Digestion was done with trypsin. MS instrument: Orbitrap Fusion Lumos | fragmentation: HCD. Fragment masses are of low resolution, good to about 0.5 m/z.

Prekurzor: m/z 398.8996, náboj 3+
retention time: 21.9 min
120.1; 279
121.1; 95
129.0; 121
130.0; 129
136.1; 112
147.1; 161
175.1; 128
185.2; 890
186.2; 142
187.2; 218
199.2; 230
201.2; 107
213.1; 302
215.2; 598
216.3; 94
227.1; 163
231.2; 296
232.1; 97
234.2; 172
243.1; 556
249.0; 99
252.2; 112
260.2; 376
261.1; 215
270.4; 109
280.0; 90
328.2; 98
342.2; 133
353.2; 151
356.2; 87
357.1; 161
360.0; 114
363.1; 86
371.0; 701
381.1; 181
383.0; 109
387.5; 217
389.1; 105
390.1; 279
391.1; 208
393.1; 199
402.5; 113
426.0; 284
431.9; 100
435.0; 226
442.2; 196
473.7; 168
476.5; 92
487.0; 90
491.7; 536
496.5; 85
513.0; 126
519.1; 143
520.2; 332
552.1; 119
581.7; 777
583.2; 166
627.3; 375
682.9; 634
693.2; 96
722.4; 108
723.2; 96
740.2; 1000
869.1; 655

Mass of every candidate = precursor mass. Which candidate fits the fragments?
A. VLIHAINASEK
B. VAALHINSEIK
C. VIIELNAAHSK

Answer: C
b and y ions matched to peaks: 8 for A, 6 for B and 13 for C.

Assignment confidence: 0.99
Peak assignments: 129.0 y1-H2O+; 130.0 y1-NH3+; 147.1 y1+; 185.2 a2+; 213.1 b2+; 234.2 y2+; 371.0 y3+ or y7++; 393.1 precursor-H2O+++; 442.2 y4+; 491.7 y9++; 627.3 y6+; 740.2 y7+